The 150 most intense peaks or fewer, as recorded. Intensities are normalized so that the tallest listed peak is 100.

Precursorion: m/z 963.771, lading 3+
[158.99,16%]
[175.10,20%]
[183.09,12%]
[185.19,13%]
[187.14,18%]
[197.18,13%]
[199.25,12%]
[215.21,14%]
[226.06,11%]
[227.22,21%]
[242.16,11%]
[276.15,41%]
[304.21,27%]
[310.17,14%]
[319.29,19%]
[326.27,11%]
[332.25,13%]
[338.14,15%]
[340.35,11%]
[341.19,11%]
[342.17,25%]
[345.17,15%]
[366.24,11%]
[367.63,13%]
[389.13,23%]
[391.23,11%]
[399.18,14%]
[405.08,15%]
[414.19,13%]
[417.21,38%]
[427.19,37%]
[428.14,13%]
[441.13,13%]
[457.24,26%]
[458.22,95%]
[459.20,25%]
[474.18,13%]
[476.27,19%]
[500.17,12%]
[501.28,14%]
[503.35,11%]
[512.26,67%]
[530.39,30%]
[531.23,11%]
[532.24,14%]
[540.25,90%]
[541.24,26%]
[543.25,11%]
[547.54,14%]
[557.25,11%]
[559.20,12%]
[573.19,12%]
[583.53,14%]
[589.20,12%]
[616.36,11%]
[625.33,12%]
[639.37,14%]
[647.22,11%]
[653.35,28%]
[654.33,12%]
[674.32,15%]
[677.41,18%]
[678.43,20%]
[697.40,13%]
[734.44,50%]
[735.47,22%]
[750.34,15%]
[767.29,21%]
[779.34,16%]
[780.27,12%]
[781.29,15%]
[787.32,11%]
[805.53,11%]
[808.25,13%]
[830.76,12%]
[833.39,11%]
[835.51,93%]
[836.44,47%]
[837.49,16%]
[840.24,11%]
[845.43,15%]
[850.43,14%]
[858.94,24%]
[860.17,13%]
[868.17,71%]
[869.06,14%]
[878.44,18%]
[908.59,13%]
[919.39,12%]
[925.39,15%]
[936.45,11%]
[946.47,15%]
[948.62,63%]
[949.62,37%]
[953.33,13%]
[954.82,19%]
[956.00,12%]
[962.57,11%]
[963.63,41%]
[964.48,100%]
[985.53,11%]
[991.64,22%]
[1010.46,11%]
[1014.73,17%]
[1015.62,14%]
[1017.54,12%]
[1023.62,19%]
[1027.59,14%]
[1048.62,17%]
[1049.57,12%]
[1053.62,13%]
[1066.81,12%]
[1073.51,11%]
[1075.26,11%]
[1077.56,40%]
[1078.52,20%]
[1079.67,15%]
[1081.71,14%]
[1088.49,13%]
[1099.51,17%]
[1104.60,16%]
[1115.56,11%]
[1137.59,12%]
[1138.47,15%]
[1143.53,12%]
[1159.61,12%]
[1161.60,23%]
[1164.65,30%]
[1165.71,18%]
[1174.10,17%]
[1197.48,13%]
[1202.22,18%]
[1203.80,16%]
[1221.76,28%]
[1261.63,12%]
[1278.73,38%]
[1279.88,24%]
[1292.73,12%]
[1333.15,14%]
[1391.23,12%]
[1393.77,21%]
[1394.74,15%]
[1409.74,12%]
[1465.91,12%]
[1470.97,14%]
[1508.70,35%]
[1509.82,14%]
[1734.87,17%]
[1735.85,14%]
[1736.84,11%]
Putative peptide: KM[+15.9949]C[+47.9847]LLNWSDPEDDGGSEITGFIIER
Posterior probability: 0.65
Close rivals: -
Observed mass: 2888.291 Da
Peak labels:
175.10,y1
276.15,b2
304.21,y2
399.18,a3
417.21,y3
427.19,b3
428.14,b3 iso1
530.39,y4
531.23,y4 iso1
540.25,b4
541.24,b4 iso1
625.33,a5
653.35,b5
654.33,b5 iso1
677.41,y5
697.40,y13++
734.44,y6
735.47,y6 iso1
750.34,b6-NH3
767.29,b6
835.51,y7
836.44,y7 iso1
868.17,y16++
925.39,y17++ or a7
936.45,b7-NH3
948.62,y8
949.62,y8 iso1
1077.56,y9
1138.47,b9-NH3
1164.65,y10
1165.71,y10 iso1
1221.76,y11
1278.73,y12
1279.88,y12 iso1
1393.77,y13
1394.74,y13 iso1
1508.70,y14
1509.82,y14 iso1
1734.87,y16
1735.85,y16 iso1

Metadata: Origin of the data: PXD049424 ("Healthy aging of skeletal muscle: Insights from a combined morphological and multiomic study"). The sample was obtained from Homo sapiens. Proteolytic enzyme: trypsin. MS2 spectra: HCD, acquired on Orbitrap Fusion Lumos. Fragment tolerance: 0.5 m/z.